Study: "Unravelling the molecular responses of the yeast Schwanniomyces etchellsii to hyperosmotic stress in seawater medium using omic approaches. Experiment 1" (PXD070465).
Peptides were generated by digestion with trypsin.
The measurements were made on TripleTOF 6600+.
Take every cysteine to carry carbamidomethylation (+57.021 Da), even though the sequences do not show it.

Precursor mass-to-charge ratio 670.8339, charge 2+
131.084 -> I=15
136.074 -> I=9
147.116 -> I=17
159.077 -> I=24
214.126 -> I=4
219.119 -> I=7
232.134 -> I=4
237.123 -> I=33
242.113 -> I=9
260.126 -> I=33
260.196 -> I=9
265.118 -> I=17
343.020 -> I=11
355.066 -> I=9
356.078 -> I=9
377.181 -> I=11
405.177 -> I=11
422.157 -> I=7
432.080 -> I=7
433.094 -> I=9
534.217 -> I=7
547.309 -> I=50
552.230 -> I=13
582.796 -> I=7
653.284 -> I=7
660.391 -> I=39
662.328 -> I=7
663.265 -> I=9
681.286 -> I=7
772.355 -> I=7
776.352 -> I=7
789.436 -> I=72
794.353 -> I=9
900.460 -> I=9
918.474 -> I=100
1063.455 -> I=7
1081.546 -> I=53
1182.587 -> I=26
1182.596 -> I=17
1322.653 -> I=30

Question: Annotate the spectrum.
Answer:
147.116,y1
260.196,y2
547.309,y5
660.391,y6
789.436,y7
918.474,y8
1081.546,y9
1182.587,y10
159.077,b2
260.126,b3
552.230,b5
794.353,b7
900.460,y8-H2O
582.796,y10-H2O^2
242.113,b3-H2O
405.177,b4-H2O
534.217,b5-H2O
663.265,b6-H2O
776.352,b7-H2O
1063.455,b10-H2O
131.084,a2
662.328,precursor-NH3^2
237.123,int(TY-CO)
265.118,int(TY)
422.157,int(YEE)
136.074,Y immonium

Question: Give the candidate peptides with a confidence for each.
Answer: SATYEEISEAIK - high, 99%